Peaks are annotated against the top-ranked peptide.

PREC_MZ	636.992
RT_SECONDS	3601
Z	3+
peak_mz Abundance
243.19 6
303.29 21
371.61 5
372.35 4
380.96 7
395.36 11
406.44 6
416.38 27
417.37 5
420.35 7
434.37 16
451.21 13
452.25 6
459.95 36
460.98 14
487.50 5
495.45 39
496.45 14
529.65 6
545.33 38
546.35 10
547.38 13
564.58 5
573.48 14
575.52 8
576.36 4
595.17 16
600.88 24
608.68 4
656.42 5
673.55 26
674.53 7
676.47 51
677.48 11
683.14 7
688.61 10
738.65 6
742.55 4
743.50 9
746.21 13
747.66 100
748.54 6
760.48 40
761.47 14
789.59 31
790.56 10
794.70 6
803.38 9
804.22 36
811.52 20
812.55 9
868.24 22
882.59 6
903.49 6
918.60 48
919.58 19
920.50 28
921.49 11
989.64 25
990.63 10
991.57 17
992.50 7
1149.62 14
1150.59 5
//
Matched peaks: 303.29 is y2; 416.38 is y3; 545.33 is y4; 760.48 is y6; 380.96 is y6++; 920.50 is y7; 991.57 is y8; 434.37 is b1; 547.38 is b2; 676.47 is b3; 789.59 is b4; 395.36 is b4++; 918.60 is b5; 459.95 is b5++; 989.64 is b6; 495.45 is b6++; 1149.62 is b7; 575.52 is b7++; 683.14 is b9++; 747.66 is b10++; 804.22 is b11++; 868.24 is b12++; 656.42 is y5-NH3; 742.55 is y6-H2O; 743.50 is y6-NH3; 903.49 is y7-NH3; 406.44 is a1; 673.55 is y5 or y11-NH3++; 417.37 is y3 iso1; 546.35 is y4 iso1; 677.48 is b3 iso1; 761.47 is y6 iso1; 790.56 is b4 iso1; 919.58 is b5 iso1; 921.49 is y7 iso1; 990.63 is b6 iso1; 992.50 is y8 iso1; 1150.59 is b7 iso1
Best candidate: [+304.2054]-ELELEAC[+57.0215]SQELQR (prob. 99%)
PTMs: an iTRAQ 8-plex tag on the N-terminus and carbamidomethylation on C7
Calculated mass: 1907.9565 Da
Intensity explained: 77%
Backbone bonds with an ion: 11 of 12
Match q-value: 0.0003
Protein match: Leucine zipper putative tumor suppressor 2 (Lzts2, Q3LUD4)
Order not shown by the fragments: S8-Q9

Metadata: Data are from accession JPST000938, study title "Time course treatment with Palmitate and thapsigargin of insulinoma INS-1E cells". Derived from Rattus rattus. Experimental condition: material: INS-1E insulinoma cells; strain: INS-1E. Proteolysis was carried out with trypsin. The mass spectrometer used was LTQ Orbitrap Velos, with CID as the fragmentation method. Fragment m/z values are accurate only to about 0.5.